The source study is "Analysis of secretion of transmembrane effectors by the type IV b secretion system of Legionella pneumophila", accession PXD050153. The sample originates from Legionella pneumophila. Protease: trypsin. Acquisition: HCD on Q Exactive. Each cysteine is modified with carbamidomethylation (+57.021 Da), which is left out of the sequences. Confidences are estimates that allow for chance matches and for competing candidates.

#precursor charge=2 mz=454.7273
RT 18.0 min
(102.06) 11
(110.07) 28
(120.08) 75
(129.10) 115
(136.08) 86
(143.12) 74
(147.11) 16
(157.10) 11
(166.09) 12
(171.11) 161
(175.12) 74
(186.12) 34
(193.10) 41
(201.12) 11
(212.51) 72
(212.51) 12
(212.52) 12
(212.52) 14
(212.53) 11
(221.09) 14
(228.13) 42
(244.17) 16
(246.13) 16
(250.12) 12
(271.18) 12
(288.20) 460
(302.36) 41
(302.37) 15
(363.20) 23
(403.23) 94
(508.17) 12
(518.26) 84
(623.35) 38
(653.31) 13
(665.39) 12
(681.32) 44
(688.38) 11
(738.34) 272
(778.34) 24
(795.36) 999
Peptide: IGGYDDLR (99%)
Elemental formula: C39H61N11O14; Precursor error: +0.1 ppm; Share of listed intensity explained: 79%; Backbone bonds with an ion: 7 of 7; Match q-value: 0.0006; Precursor neutral mass: 907.440 Da
Matched peaks:
ion	m/z
y7	795.36
y2	288.20
y6	738.34
b2	171.11
y3	403.23
imm(Y)	136.08
y4	518.26
y1	175.12
a2	143.12
y5	681.32
b3	228.13
GY-CO internal	193.10
y7-NH3	778.34
GY internal	221.09
y2-NH3	271.18